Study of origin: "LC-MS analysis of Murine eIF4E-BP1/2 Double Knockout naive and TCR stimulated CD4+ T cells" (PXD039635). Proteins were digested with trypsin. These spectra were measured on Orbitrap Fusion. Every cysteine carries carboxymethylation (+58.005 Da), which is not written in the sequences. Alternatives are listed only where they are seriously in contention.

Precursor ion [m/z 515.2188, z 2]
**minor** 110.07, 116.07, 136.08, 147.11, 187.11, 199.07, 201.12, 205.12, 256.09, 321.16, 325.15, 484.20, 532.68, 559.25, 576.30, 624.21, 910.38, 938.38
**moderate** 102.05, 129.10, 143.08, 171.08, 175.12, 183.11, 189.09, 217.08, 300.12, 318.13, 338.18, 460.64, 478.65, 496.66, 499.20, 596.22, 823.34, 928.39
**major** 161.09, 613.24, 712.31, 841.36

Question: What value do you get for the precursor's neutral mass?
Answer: The expression (m/z − 1.00728) × 2 evaluates to 1028.423 Da.

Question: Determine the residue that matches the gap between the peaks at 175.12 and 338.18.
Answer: That is a gap of 163.06, so it matches tyrosine (Y) (residue mass 163.06).

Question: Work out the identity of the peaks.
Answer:
* 175.12 = y_1 +R
* 338.18 = y_2 +Y
* 499.20 = y_3 +C
* 613.24 = y_4 +N
* 712.31 = y_5 +V
* 841.36 = y_6 +E
* 928.39 = y_7 +S
* 189.09 = b_2 +TS
* 318.13 = b_3 +E
* 321.16 = y_2-NH3
* 596.22 = y_4-NH3
* 823.34 = y_6-H2O
* 910.38 = y_7-H2O
* 171.08 = b_2-H2O
* 300.12 = b_3-H2O
* 161.09 = a_2
* 199.07 = internal-SE-H2O
* 217.08 = internal-SE
* 102.05 = imm. E
* 136.08 = imm. Y

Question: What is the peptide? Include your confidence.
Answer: TSEVNCYR (very strong)

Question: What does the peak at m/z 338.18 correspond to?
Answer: Assignment for m/z 338.18: y_2, i.e. the last 2 residues (YR), charge 1+.

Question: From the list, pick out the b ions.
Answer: b2 and b3.